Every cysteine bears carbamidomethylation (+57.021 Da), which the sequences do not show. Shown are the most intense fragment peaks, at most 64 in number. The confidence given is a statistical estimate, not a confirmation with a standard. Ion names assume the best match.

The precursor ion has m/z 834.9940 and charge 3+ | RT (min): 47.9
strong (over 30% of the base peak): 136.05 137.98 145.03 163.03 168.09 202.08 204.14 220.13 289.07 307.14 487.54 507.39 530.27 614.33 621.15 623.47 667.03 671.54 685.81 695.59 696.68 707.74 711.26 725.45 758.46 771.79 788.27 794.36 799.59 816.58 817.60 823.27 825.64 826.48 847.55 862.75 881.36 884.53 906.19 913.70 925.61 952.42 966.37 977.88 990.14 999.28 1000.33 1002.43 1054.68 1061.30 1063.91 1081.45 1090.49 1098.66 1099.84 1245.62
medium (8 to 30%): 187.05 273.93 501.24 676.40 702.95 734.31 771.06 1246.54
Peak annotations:
  999.28 b25 2+
  163.03 y2
  906.19 b23 2+
  623.47 b16 2+
  136.05 immonium Y
  220.13 y3
  1002.43 b13
  530.27 b14 2+
  202.08 b3
  1245.62 b16
  695.59 b18 2+
  711.26 b10
  667.03 b17 2+
  307.14 y4
  507.39 y6
  1246.54 b16 iso1
Potential peptides:
1. GGSGGSHGGGSGFGGESGGSYGGGEEASGSG (prob. 0.90)
PTMs: none | Mass error: +2.0 ppm | Bonds covered: 12 of 30 | From protein: Keratin, type I cytoskeletal 9 (KRT9, P35527) | Protein positions: 580-610 | Taxon: Homo sapiens | Peptide ends: one end was not made by the enzyme

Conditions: The sample derives from Homo sapiens. Neuron-derived exosomes were immunocaptured with an L1CAM antibody from the plasma of Parkinson disease patients to set up a rapid characterization workflow. Label-free LC-MS/MS was used to check the reproducibility of the enrichment (replicate enrichments) and to profile the exosome proteins of individual Parkinson disease patients. The sample: material: neuron-derived exosomes from blood plasma; clinical group: Parkinson disease; extract: L1CAM immunocapture, S-trap tryptic digest. The protease here was trypsin. Spectra were recorded on Orbitrap Fusion using HCD fragmentation. Fragment masses are of low resolution, good to about 0.5 m/z.